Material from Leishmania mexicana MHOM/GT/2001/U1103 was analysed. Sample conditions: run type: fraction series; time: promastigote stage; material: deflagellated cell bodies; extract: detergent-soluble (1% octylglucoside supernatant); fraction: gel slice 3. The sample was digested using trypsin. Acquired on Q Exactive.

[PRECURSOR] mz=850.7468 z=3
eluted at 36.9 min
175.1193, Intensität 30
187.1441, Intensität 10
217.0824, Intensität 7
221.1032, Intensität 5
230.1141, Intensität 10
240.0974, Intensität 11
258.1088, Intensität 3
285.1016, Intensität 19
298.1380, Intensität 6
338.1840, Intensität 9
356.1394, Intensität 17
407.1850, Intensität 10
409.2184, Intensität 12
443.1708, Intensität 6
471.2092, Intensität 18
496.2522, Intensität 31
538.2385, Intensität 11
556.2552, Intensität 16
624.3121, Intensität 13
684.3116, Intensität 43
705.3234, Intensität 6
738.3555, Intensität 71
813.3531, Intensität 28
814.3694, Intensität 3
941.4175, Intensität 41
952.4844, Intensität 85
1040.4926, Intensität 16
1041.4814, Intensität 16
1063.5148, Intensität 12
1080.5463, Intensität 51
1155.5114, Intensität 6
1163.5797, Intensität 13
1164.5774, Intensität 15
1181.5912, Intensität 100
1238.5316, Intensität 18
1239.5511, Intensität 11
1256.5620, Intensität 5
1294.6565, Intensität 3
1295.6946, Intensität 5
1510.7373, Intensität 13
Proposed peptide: M(ox)HASLQEQVDTITQTLNQSAYR, probability 98%
Calculated mass: 2549.2180 Da
Error: +0.2 ppm
Cleavages seen: 19 of 21
Source protein: V-type proton ATPase subunit a (LMXM_23_1510, E9AWI3)
Observed mass: 2549.219 Da
Stretches of unproven order: M1-H2, T15-L16
Assignments:
m/z 175.1193: y1
m/z 217.0824: internal DT
m/z 221.1032: b2-CH4SO
m/z 230.1141: internal TQ
m/z 240.0974: internal QE-H2O
m/z 258.1088: internal QE
m/z 285.1016: b2
m/z 338.1840: y2
m/z 356.1394: b3
m/z 407.1850: b7++
m/z 409.2184: y3
m/z 443.1708: b4
m/z 471.2092: b8++
m/z 496.2522: y4
m/z 538.2385: b5-H2O
m/z 556.2552: b5
m/z 624.3121: y5
m/z 684.3116: b6
m/z 738.3555: y6
m/z 813.3531: b7
m/z 941.4175: b8
m/z 952.4844: y8
m/z 1040.4926: b9
m/z 1063.5148: y9-NH3
m/z 1080.5463: y9
m/z 1155.5114: b10
m/z 1163.5797: y10-H2O
m/z 1164.5774: y10-NH3
m/z 1181.5912: y10
m/z 1238.5316: b11-H2O
m/z 1256.5620: b11
m/z 1510.7373: y13